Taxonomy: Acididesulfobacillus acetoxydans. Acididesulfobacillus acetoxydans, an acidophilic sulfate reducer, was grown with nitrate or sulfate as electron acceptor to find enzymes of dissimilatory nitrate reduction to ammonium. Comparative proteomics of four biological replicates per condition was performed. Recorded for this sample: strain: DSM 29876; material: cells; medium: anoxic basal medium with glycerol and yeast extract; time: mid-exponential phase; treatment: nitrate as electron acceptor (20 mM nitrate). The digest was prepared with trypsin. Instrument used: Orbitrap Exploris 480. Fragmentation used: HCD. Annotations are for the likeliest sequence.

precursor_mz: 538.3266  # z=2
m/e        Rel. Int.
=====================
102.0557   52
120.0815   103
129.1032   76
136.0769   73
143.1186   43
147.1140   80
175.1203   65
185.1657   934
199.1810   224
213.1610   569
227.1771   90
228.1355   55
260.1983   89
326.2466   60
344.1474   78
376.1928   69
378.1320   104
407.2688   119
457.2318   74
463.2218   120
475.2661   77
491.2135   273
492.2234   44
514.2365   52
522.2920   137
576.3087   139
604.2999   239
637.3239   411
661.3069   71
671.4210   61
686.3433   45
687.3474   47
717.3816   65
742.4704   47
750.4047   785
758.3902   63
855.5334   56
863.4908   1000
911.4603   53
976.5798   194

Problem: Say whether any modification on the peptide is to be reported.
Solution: None.

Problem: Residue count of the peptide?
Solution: Length: 9 residues.

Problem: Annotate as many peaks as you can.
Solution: 120.0815 -> F immonium, 129.1032 -> y1-H2O, 147.1140 -> y1, 185.1657 -> a2, 199.1810 -> int(LI-CO), 213.1610 -> b2, 227.1771 -> int(LI), 260.1983 -> y2, 326.2466 -> b3, 344.1474 -> int(IDD), 378.1320 -> int(DDF), 407.2688 -> y3, 457.2318 -> int(IIDD), 491.2135 -> int(IDDF), 522.2920 -> y4, 637.3239 -> y5, 750.4047 -> y6, 863.4908 -> y7, 976.5798 -> y8

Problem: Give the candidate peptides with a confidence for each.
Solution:
1. VLIIDDFIK, probability 99%

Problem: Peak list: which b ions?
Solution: b2 and b3.

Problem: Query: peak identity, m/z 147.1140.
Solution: m/z 147.1140: y1, the last residue (K), charge 1+.

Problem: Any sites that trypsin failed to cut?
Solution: No site was missed.

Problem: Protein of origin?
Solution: Phosphoribosyl transferase domain protein (DEACI_0523, A0A8S0W6J1), residues 203 to 211.